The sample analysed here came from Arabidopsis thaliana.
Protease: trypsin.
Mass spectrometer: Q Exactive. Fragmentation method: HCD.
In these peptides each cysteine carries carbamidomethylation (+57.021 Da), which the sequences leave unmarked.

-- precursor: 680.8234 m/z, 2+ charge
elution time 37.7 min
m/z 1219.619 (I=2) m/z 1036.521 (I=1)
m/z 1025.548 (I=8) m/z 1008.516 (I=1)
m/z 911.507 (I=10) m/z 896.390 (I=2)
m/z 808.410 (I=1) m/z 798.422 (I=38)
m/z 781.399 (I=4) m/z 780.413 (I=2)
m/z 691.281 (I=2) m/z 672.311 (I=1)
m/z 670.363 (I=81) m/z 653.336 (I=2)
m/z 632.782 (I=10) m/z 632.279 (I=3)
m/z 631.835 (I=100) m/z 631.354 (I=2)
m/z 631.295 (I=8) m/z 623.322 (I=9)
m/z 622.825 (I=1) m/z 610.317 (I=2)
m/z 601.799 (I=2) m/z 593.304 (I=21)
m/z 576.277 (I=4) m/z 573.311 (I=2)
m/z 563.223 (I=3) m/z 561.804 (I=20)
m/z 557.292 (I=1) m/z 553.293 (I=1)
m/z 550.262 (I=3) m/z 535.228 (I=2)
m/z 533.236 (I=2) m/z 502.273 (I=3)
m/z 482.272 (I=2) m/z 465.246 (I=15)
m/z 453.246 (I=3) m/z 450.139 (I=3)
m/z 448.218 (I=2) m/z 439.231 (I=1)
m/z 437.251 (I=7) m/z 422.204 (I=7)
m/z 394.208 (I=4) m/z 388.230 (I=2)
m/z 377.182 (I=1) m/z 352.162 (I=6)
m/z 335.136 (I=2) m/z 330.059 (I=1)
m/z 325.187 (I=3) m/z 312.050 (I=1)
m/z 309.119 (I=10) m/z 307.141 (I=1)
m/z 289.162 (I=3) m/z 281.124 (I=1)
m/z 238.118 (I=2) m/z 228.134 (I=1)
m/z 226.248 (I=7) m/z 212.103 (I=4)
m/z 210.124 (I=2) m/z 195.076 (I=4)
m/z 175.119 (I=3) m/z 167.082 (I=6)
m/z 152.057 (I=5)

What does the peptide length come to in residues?
12 residues long.

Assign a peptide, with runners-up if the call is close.
AS(ph)PNIQPANVNR
Estimated confidence: 99%

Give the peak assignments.
175.119 -> y1; 212.103 -> internal PN; 228.134 -> internal NI; 238.118 -> b3-98; 289.162 -> y2; 325.187 -> internal PNI; 352.162 -> b4-98; 388.230 -> y3; 450.139 -> b4; 453.246 -> internal PNIQ; 465.246 -> b5-98; 502.273 -> y4; 535.228 -> a5; 553.293 -> y10-17(2+); 561.804 -> y10(2+); 563.223 -> b5; 573.311 -> y5; 593.304 -> b6-98; 631.835 -> prec-98(2+); 653.336 -> y6-17; 670.363 -> y6; 672.311 -> prec-17(2+); 691.281 -> b6; 781.399 -> y7-17; 798.422 -> y7; 911.507 -> y8; 1008.516 -> y9-17; 1025.548 -> y9

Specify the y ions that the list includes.
y1, y2, y3, y4, y5, y6, y7, y8, y9 and y10.

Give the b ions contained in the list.
b4, b5 and b6.

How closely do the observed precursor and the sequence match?
Since the calculated m/z is 680.8221, the error works out to +1.9 ppm.